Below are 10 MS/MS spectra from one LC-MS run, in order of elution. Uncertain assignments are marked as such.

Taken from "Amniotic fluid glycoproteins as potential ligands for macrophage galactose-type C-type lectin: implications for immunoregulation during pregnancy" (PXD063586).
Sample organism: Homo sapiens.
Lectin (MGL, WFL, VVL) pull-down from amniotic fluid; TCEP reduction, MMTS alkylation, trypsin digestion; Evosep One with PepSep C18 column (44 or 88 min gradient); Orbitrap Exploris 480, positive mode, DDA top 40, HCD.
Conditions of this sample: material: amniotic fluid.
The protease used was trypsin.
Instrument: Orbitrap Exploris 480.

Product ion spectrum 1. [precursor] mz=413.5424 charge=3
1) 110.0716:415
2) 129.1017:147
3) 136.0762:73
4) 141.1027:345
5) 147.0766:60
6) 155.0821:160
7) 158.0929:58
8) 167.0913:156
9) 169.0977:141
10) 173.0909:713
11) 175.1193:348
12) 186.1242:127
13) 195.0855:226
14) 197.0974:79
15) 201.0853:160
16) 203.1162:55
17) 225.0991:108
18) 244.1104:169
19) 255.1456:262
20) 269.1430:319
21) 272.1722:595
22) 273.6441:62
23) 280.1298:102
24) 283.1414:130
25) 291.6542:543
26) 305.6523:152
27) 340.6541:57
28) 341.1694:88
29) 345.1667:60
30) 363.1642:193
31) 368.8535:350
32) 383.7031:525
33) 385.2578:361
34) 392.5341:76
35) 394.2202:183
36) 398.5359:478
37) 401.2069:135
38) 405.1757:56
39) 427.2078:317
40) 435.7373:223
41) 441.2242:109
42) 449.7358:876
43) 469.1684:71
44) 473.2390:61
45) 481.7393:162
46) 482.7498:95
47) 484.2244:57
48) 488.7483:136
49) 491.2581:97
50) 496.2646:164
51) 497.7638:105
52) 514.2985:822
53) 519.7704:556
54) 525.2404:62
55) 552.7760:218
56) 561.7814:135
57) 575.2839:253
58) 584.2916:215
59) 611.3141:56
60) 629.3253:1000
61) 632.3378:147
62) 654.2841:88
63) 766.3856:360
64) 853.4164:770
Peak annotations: y1 at 175.1193, y2 at 272.1722, y3 at 385.2578, y4 at 514.2985, y5 at 629.3253, y6 at 766.3856, y7 at 853.4164, y7^2+ at 427.2078, y8^2+ at 519.7704, y9^2+ at 584.2916, b2 at 201.0853, b4 at 473.2390, b5^2+ at 305.6523, b6^2+ at 363.1642, b8^2+ at 484.2244, y1-NH3 at 158.0929, y2-NH3 at 255.1456, y5-H2O at 611.3141, y9-H2O^2+ at 575.2839, a2 at 173.0909, int. SH at 225.0991, int. SHDE at 469.1684, int. K[+57.0215]SHD at 525.2404, immonium H at 110.0716
Proposed peptide: AEK[+57.0215]SHDELPR
Certainty: 75%
Lower-ranked matches: anything else [25%]

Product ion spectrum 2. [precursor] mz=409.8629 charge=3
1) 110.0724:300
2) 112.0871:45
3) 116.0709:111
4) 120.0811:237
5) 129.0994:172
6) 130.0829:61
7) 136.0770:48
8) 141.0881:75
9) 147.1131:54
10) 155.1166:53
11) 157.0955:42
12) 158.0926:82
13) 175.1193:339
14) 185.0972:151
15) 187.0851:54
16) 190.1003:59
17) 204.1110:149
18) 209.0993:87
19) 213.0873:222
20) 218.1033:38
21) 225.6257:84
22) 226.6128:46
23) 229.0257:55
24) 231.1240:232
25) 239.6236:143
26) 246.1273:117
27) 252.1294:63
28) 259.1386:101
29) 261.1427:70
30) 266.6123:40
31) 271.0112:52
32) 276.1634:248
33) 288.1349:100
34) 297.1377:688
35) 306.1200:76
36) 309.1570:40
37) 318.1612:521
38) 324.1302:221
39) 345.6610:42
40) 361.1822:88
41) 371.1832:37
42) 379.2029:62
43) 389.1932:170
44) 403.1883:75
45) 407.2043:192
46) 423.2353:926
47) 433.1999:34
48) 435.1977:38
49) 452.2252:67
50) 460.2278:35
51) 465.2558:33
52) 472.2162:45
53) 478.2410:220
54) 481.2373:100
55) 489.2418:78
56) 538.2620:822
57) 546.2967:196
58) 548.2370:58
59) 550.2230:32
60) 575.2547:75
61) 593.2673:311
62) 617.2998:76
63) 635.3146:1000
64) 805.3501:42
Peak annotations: y1 at 175.1193, y2 at 276.1634, y3 at 423.2353, y4 at 538.2620, y5 at 635.3146, y5^2+ at 318.1612, b3 at 407.2043, b4 at 478.2410, b4^2+ at 239.6236, b5 at 593.2673, b5^2+ at 297.1377, b6^2+ at 345.6610, b7 at 805.3501, y1-NH3 at 158.0926, y2-NH3 at 259.1386, y5-H2O at 617.2998, y5-H2O^2+ at 309.1570, b3-H2O at 389.1932, b4-H2O at 460.2278, b5-H2O at 575.2547, b5-H2O^2+ at 288.1349, int. DP at 213.0873, int. HAD at 324.1302, int. KHAD at 452.2252, immonium H at 110.0724, immonium R-NH3 at 112.0871, immonium F at 120.0811
Proposed peptide: [+26.0157]-DKHADPDFTR
Certainty: 90%
Lower-ranked matches: none

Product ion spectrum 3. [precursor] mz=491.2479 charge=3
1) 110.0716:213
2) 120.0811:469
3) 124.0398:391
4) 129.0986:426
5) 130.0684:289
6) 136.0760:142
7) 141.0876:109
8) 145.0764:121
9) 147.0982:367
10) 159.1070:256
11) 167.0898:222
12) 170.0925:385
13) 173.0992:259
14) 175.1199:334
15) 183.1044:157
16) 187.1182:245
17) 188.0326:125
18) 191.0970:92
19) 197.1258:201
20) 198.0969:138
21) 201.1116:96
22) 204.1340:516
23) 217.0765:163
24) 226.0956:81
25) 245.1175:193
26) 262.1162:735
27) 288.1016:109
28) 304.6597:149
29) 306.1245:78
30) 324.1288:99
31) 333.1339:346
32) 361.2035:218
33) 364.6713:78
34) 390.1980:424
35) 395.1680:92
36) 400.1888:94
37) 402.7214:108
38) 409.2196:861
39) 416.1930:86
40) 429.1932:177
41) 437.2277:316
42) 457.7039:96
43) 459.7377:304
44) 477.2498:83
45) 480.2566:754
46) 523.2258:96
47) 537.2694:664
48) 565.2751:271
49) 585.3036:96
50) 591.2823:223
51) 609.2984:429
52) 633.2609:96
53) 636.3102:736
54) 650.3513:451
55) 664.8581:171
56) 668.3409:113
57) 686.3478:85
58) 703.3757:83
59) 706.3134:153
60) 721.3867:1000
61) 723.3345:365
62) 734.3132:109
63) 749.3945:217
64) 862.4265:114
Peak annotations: y1 at 175.1199, y3 at 409.2196, y4 at 480.2566, y5 at 609.2984, b4 at 565.2751, b5 at 636.3102, b6 at 749.3945, y6-NH3 at 706.3134, int. H[+57.0215]EA at 395.1680, int. QH[+57.0215]EA at 523.2258, immonium H at 110.0716, immonium F at 120.0811
Proposed peptide: LQH[+57.0215]EALNEAFSR
Certainty: 45%
Lower-ranked matches: LQHE[+57.0215]ALNEAFSR [15%]; [+57.0215]-LQHEALNEAFSR [10%]; anything else [30%]
The fragments leave the site open.

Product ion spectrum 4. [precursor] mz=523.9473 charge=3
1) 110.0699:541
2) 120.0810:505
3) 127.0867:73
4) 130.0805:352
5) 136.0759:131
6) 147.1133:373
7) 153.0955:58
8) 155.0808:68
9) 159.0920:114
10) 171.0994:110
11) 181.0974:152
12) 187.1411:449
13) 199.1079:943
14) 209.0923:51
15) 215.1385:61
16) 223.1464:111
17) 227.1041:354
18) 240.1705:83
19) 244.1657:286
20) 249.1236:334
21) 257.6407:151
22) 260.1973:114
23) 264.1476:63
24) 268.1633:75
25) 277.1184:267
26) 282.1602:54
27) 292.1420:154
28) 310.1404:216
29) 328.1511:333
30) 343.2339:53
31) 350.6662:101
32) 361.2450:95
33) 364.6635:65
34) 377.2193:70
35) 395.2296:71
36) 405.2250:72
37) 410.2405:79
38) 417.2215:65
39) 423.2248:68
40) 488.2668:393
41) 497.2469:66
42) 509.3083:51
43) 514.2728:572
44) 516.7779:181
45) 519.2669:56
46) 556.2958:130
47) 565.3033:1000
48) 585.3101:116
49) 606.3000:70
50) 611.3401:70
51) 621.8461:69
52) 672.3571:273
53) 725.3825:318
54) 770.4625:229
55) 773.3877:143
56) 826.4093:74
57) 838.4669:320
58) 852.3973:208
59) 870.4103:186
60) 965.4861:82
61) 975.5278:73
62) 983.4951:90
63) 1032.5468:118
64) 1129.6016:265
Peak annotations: y1 at 147.1133, y2 at 260.1973, y3 at 361.2450, y5 at 611.3401, y6 at 725.3825, y7 at 838.4669, y8 at 975.5278, y8^2+ at 488.2668, y9 at 1032.5468, y9^2+ at 516.7779, y10 at 1129.6016, y10^2+ at 565.3033, y11^2+ at 621.8461, b2 at 227.1041, b3 at 328.1511, y3-H2O at 343.2339, y10-H2O^2+ at 556.2958, b2-H2O at 209.0923, b3-H2O at 310.1404, a2 at 199.1079, int. PG-CO at 127.0867, int. PG at 155.0808, int. TI at 215.1385, int. IPG at 268.1633, int. PGH at 292.1420, int. IPGH at 405.2250, int. PGHLN at 519.2669, int. PGHLNS at 606.3000, immonium H at 110.0699, immonium Y at 136.0759
Proposed peptide: [+26.0157]-EATIPGHLNSYTIK
Certainty: 85%
Lower-ranked matches: anything else [15%]

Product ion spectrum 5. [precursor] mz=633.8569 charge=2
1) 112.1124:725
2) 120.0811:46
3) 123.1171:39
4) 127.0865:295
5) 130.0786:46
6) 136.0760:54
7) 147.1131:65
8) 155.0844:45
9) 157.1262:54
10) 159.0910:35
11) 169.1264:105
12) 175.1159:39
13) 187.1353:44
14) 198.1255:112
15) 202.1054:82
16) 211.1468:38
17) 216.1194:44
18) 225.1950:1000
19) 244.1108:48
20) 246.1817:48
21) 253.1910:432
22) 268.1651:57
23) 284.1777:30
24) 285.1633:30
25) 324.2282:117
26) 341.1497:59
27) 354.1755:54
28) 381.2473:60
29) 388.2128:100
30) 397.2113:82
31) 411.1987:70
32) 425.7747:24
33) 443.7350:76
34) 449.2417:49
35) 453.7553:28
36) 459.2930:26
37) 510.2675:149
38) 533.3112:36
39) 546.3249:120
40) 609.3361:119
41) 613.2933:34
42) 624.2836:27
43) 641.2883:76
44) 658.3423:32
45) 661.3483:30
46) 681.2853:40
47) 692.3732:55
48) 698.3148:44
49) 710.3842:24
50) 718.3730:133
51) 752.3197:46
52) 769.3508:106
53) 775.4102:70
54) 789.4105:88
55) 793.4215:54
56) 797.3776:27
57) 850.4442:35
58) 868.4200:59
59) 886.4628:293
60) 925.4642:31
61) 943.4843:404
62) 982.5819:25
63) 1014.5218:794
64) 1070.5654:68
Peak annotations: y1 at 147.1131, y2 at 246.1817, y4 at 459.2930, y5 at 546.3249, y6 at 661.3483, y7 at 718.3730, y8 at 789.4105, y9 at 886.4628, y9^2+ at 443.7350, y10 at 943.4843, y11 at 1014.5218, b2 at 253.1910, b3 at 324.2282, b4 at 381.2473, a1 at 112.1124, a2 at 225.1950
Proposed peptide: [+26.0157]-ILAGPAGDSNVVK
Certainty: 80%
Lower-ranked matches: anything else [20%]

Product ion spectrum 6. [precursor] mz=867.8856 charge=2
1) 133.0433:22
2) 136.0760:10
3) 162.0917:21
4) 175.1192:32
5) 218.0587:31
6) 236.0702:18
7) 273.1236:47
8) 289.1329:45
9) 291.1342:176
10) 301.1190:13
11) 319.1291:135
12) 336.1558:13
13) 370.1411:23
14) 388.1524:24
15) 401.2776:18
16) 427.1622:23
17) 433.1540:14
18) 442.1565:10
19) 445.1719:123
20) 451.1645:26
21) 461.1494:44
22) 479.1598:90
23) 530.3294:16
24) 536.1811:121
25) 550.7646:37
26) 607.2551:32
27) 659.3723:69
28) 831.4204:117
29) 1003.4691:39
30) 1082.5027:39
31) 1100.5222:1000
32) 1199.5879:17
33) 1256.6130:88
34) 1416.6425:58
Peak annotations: y1 at 175.1192, y4 at 530.3294, y5 at 659.3723, y7 at 831.4204, y9 at 1003.4691, y10 at 1100.5222, y10^2+ at 550.7646, y11 at 1199.5879, y12 at 1256.6130, y13 at 1416.6425, b2 at 319.1291, b3 at 479.1598, b4 at 536.1811, y10-H2O at 1082.5027, b2-H2O at 301.1190, b3-H2O at 461.1494, a2 at 291.1342, a3 at 451.1645, int. C[+57.0215]G at 218.0587, int. PGDGD at 442.1565, immonium C(cam) at 133.0433, immonium Y at 136.0760
Proposed peptide: [+26.0157]-EYC[+57.0215]GVPGDGDEELLR
Certainty: 85%
Lower-ranked matches: anything else [15%]

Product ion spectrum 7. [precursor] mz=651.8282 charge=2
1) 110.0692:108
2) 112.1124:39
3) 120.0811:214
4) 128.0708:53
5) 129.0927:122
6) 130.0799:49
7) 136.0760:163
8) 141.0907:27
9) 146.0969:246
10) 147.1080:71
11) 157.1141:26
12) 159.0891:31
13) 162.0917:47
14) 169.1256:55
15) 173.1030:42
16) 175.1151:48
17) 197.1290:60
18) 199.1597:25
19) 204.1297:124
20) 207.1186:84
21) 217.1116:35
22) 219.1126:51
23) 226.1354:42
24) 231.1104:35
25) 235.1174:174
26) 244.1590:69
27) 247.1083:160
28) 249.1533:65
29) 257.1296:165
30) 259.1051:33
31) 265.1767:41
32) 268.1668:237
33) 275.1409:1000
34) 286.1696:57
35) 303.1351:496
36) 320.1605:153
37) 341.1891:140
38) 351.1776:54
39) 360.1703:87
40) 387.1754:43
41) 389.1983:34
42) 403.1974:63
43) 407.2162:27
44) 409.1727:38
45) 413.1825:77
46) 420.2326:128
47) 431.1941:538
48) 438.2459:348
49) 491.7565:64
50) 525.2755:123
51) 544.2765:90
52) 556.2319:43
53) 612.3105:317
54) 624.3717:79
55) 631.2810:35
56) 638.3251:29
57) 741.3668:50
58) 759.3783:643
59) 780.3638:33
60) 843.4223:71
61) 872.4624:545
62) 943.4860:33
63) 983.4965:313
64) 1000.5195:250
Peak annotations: y3 at 341.1891, y4 at 438.2459, y5 at 525.2755, y6 at 612.3105, y7 at 759.3783, y8 at 872.4624, y9 at 1000.5195, b2 at 303.1351, b3 at 431.1941, b4 at 544.2765, y4-H2O at 420.2326, y7-H2O at 741.3668, y9-NH3 at 983.4965, y9-H2O^2+ at 491.7565, b3-H2O at 413.1825, a1 at 128.0708, a2 at 275.1409, a3 at 403.1974, int. PH at 235.1174, immonium H at 110.0692, immonium F at 120.0811
Proposed peptide: [+26.0157]-EFQLFSSPHGK
Certainty: 90%
Lower-ranked matches: none

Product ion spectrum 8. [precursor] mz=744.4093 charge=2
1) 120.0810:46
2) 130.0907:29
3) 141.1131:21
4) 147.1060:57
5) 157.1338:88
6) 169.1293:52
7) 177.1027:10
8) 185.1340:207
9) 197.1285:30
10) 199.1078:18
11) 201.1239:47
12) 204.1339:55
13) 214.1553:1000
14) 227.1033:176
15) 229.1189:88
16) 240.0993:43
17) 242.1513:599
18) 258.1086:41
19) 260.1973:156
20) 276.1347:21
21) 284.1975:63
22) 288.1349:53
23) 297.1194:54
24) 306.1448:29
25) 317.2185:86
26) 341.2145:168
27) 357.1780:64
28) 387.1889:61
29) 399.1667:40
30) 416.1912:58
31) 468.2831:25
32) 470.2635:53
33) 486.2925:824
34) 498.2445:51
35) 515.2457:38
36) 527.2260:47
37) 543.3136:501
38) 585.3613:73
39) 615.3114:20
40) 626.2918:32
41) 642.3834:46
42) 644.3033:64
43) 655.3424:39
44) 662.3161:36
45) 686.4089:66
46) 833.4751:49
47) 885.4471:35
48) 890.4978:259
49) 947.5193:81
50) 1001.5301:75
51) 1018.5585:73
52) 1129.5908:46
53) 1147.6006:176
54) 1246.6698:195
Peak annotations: y2 at 260.1973, y4 at 486.2925, y5 at 585.3613, y6 at 686.4089, y7 at 833.4751, y8 at 890.4978, y9 at 1018.5585, y10 at 1147.6006, y11 at 1246.6698, b2 at 242.1513, b3 at 341.2145, b4 at 470.2635, b6 at 655.3424, y4-H2O at 468.2831, y9-NH3 at 1001.5301, y10-H2O at 1129.5908, b8-H2O at 885.4471, a2 at 214.1553, int. VP at 197.1285, int. PE-CO at 199.1078, int. TV at 201.1239, int. PE at 227.1033, int. VE at 229.1189, int. EQ-H2O at 240.0993, int. EQ at 258.1086, int. GFT-H2O at 288.1349, int. GFT at 306.1448, int. VEQ at 357.1780, immonium F at 120.0810
Proposed peptide: [+57.0215]-ALVEQGFTVPEIK
Certainty: 70%
Lower-ranked matches: anything else [30%]

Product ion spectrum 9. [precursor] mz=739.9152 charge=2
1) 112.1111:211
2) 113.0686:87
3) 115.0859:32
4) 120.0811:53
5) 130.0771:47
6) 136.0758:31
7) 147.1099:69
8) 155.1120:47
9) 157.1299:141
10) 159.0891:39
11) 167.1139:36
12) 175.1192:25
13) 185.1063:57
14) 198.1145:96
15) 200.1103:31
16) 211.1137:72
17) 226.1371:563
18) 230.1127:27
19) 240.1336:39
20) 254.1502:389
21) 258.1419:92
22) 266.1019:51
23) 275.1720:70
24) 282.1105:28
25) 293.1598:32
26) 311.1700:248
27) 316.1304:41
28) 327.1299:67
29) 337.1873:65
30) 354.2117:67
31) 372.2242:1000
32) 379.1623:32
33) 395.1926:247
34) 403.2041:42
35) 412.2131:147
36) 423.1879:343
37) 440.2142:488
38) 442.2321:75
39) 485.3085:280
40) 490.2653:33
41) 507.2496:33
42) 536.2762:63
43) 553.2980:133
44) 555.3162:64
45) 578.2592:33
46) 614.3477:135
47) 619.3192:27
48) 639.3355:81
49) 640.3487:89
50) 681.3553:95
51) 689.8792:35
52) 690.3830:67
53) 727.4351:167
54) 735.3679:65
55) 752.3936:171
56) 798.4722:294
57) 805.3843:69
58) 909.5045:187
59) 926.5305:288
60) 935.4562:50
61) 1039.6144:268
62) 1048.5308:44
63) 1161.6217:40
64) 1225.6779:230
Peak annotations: y2 at 275.1720, y3 at 372.2242, y4 at 485.3085, y5 at 614.3477, y6 at 727.4351, y7 at 798.4722, y8 at 926.5305, y9 at 1039.6144, y11 at 1225.6779, b2 at 254.1502, b3 at 311.1700, b4 at 440.2142, b5 at 553.2980, b6 at 681.3553, b7 at 752.3936, y2-NH3 at 258.1419, y3-H2O at 354.2117, y8-NH3 at 909.5045, b3-H2O at 293.1598, b4-NH3 at 423.1879, b5-NH3 at 536.2762, b7-NH3 at 735.3679, a1 at 112.1111, int. EIQA at 442.2321
Proposed peptide: [+26.0157]-LNGEIQALELPQK
Certainty: 85%
Lower-ranked matches: anything else [15%]

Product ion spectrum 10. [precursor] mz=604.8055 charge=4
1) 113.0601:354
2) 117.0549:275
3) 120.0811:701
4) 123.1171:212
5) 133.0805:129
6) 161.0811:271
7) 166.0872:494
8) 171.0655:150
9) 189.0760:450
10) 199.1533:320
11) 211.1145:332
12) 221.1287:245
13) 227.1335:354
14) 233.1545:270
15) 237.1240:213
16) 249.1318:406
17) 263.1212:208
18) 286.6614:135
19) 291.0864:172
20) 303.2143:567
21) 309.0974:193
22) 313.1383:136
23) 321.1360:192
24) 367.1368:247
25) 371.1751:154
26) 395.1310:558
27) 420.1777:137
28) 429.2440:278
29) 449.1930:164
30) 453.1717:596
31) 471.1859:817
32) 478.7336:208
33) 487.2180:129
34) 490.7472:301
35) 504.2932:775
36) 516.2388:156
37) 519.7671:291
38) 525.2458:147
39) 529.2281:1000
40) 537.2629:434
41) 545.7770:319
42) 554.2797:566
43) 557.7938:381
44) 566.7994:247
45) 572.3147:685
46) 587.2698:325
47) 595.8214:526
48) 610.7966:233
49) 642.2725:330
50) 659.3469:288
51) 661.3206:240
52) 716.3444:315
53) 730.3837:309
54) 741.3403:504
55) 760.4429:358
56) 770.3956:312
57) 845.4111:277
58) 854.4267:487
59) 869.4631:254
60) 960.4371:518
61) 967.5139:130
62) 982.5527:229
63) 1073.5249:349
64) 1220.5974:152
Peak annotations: y2 at 303.2143, y5 at 572.3147, y5^2+ at 286.6614, y6 at 659.3469, y7 at 730.3837, y8 at 845.4111, y9 at 960.4371, y10 at 1073.5249, y10^2+ at 537.2629, y11 at 1220.5974, y11^2+ at 610.7966, y12^2+ at 661.3206, b5 at 642.2725, b6 at 741.3403, b6^2+ at 371.1751, b7 at 854.4267, b8 at 967.5139, immonium F at 120.0811
Proposed peptide: [+26.0157]-DKDQEVLLQTFLDDASPGDKR
Certainty: 40%
Lower-ranked matches: anything else [60%]